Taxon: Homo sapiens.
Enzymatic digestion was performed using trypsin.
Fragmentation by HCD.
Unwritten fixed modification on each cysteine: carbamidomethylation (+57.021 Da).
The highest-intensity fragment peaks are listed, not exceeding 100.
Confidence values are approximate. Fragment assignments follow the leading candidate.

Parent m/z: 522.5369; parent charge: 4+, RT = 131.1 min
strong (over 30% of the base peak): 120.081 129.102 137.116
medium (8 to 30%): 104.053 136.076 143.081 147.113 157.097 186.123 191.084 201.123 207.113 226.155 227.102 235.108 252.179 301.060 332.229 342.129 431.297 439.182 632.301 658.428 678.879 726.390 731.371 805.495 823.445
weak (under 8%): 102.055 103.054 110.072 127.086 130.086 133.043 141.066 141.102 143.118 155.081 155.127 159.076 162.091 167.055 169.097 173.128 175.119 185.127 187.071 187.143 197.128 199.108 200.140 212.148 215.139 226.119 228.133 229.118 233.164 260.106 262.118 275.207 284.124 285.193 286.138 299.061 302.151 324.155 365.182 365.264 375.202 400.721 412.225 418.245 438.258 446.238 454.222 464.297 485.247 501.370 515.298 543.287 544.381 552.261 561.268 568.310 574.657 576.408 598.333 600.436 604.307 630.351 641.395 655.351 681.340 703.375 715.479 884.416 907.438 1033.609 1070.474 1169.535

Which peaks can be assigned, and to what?
147.113 is y1 +K, 275.207 is y2 +K, 332.229 is y3 +G, 431.297 is y4 +V, 544.381 is y5 +L, 658.428 is y6 +N, 805.495 is y7 +F, 1033.609 is y9 +DI, 630.351 is y11(2+) +PE, 678.879 is y12(2+) +P, 157.097 is b2 +VG, 286.138 is b3 +E, 568.310 is b6 +PKG, 731.371 is b7 +Y, 1169.535 is b11, 130.086 is y1-NH3, 641.395 is y6-NH3, 365.182 is b4-H2O, 129.102 is a2, 703.375 is a7, 284.124 is internal-GEP, 285.193 is internal-VGK, 324.155 is internal-PPE, 342.129 is internal-PED, 375.202 is internal-IFN, 439.182 is internal-PPED, 446.238 is internal-PKGY, 552.261 is internal-PPEDI, 102.055 is imm E, 120.081 is imm F, 136.076 is imm Y

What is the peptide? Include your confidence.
{"VGEPKGYPPEDIFNLVGKK": 0.99}

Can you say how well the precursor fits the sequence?
Theoretical m/z 522.5347; mass error +4.1 ppm.

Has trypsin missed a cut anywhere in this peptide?
Cleavage was missed after K5 and K18, for a total of 2.

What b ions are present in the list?
b2, b3, b6, b7 and b11.

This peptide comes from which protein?
N-acetylneuraminate-9-phosphate synthase (NANS, Q9NR45), residues 316 to 334.